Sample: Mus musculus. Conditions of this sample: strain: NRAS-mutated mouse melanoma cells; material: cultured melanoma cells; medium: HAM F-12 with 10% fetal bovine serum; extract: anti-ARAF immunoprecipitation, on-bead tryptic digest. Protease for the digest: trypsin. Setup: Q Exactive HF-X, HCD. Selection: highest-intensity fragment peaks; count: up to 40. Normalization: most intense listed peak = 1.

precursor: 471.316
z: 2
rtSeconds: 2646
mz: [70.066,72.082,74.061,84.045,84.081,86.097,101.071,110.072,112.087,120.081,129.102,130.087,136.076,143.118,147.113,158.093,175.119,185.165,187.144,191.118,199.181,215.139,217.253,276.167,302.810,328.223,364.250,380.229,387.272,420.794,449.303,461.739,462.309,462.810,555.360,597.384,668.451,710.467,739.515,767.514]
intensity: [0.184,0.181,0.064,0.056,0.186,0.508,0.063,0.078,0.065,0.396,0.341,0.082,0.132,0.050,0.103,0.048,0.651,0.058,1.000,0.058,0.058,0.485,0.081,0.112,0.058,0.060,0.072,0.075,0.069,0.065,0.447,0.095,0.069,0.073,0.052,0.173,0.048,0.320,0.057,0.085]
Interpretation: TLLARLVR
Confidence in the match: 99%
Lower-ranked matches: none in contention
Chemical formula: C42H80N14O10
Calculated monoisotopic mass: 940.6182 Da
Cleavages seen: 6 of 7
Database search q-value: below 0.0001
Precursor neutral mass: 940.617 Da
Order not fixed by the main ion series: A4-R5
Fragment ions:
175.119  y1
387.272  y3
364.250  y6 2+
420.794  y7 2+
215.139  b2
328.223  b3
555.360  b5
668.451  b6
767.514  b7
158.093  y1-NH3
597.384  y5-NH3
710.467  y6-NH3
74.061  a1
187.144  a2
739.515  a7
462.309  parent-H2O 2+
72.082  Imm-V
86.097  Imm-L/I
112.087  Imm-R-NH3
462.810  parent-H2O 2+ iso1